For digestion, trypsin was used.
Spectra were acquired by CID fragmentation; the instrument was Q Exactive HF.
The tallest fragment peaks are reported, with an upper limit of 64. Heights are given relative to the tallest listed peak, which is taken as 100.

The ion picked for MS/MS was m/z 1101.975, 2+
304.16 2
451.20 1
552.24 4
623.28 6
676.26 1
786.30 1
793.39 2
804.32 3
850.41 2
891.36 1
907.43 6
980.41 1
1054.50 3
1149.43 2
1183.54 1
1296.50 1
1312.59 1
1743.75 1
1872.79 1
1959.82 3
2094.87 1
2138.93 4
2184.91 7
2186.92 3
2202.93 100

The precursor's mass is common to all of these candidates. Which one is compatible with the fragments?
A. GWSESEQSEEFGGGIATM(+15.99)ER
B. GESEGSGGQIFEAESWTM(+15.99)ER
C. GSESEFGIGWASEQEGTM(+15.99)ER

The answer is GWSESEQSEEFGGGIATM(+15.99)ER, option A. Tally of matched b and y ions: 19 for A, 4 for B and 3 for C.

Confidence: 99%
Assigned peaks: 304.16 [y2] | 451.20 [y3] | 552.24 [y4] | 623.28 [y5] | 676.26 [b6] | 786.30 [b7-H2O] | 793.39 [y7] | 804.32 [b7] | 850.41 [y8] | 891.36 [b8] | 907.43 [y9] | 980.41 [y18++] | 1054.50 [y10] | 1149.43 [b10] | 1183.54 [y11] | 1296.50 [b11] | 1312.59 [y12] | 1743.75 [y16] | 1872.79 [y17] | 1959.82 [y18] | 2202.93 [parent]